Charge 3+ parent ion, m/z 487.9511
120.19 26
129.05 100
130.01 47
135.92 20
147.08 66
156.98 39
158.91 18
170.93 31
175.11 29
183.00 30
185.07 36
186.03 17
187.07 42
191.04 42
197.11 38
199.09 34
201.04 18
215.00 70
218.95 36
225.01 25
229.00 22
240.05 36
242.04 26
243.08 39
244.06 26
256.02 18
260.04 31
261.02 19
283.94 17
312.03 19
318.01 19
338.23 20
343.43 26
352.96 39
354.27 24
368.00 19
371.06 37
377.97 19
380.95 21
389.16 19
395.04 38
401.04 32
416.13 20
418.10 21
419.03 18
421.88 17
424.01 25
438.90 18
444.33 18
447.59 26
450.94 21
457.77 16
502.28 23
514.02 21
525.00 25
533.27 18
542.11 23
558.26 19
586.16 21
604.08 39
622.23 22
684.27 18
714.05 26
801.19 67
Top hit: FAALEKPTTLELK selected as M+1
How sure: 0.90
Elemental formula: C68H113N15O20; Calculated monoisotopic mass: 1459.8286 Da; Cleavages seen: 7 of 12; Observed mass: 1460.831 Da (M+1 peak); Stretches of unproven order: F1-A2, A3-K6
Peak labels:
147.08,y1
260.04,y2
389.16,y3
502.28,y4
352.96,y6^2
801.19,y7
401.04,y7^2
622.23,y11^2
218.95,b2
129.05,y1-H2O
242.04,y2-H2O
201.04,b2-H2O
191.04,a2
586.16,y10^2 or y5-NH3

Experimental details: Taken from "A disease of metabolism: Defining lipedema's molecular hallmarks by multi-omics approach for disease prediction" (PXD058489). Biological source: Homo sapiens. Recorded for this sample: run type: fraction series; material: subcutaneous adipose tissue; fraction: gel slice 1. Proteins were proteolysed with trypsin. Instrument = Orbitrap Fusion Lumos. Fragment tolerance: 0.5 m/z.